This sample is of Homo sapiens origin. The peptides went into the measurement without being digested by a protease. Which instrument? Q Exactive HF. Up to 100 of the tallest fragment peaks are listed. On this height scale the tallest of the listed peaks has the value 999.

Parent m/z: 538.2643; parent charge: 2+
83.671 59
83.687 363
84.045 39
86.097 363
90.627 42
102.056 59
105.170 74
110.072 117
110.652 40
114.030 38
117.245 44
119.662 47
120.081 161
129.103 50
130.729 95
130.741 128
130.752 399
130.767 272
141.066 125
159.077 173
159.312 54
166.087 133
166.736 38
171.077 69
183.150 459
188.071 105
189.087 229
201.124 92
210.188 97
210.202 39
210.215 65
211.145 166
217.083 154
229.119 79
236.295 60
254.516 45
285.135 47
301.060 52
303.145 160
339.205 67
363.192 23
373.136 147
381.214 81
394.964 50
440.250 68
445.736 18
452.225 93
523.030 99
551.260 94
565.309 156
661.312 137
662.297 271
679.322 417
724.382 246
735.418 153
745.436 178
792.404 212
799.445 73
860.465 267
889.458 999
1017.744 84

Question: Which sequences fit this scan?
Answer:
1) GEPIQTFHF [99%]

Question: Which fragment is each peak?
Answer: y7 = 889.458, y5 = 679.322, imm L/I = 86.097, y5-NH3 = 662.297, int PIQTFH = 724.382, y6 = 792.404, a2 = 159.077, imm F = 120.081, y2 = 303.145, y5-H2O = 661.312, y1 = 166.087, imm H = 110.072, y4 = 551.260, int PIQT = 440.250, int PIQ = 339.205, imm E = 102.056, y2-H2O = 285.135, imm E-H2O = 84.045

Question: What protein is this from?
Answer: SUN domain-containing protein 2 (SUN2, Q9UH99), residues 671 to 679.

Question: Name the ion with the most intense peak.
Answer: The peak at m/z 889.458 is the ion y7, which here means the last 7 residues (PIQTFHF), charge 1+.

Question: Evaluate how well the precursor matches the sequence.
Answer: m/z calculated: 538.2640. Resulting error: +0.6 ppm.